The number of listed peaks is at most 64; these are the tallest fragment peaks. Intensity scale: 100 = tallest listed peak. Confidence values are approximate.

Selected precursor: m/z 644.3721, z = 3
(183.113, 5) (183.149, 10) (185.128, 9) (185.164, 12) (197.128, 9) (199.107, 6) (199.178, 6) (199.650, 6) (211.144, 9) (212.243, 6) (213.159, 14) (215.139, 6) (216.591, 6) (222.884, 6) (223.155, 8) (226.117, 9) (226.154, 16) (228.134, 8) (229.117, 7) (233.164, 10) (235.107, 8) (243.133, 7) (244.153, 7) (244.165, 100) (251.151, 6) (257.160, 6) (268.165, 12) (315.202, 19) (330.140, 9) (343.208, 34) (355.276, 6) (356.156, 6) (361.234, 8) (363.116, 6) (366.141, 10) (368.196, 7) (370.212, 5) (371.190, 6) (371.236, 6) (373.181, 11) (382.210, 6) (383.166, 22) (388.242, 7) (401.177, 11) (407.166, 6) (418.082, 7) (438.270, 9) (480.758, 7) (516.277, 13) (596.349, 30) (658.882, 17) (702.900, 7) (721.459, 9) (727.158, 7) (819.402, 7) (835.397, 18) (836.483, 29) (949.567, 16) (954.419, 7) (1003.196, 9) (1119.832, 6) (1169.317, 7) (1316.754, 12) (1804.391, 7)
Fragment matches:
438.270 y3 +YKK
721.459 y6 +AVL
361.234 y6(2+)
836.483 y7 +D
949.567 y8 +I
1316.754 y12
658.882 y12(2+)
268.165 b3 +IGP
Match: IGPLFSPGNVIDAVLYKK
Estimated confidence: high
Modifications: none; Calculated mass: 1930.0928 Da; Precursor error: +0.9 ppm; Explained intensity: 15%; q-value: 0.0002; Source protein: DNA repair protein RecO (recO, Q8KAQ8); Position in protein: 39-56; Species: Chlorobaculum tepidum; Residues whose order the peaks leave open: I1-P3, L4-S6, P7-V10, A13-L15, Y16-K18

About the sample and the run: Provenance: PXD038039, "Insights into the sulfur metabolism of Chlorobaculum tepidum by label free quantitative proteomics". The sample material stems from Chlorobaculum tepidum TLS. Sample conditions: material: whole cell lysate; time: 40 hours post incubation. Enzyme used for proteolysis: trypsin. Peptides were fragmented with HCD.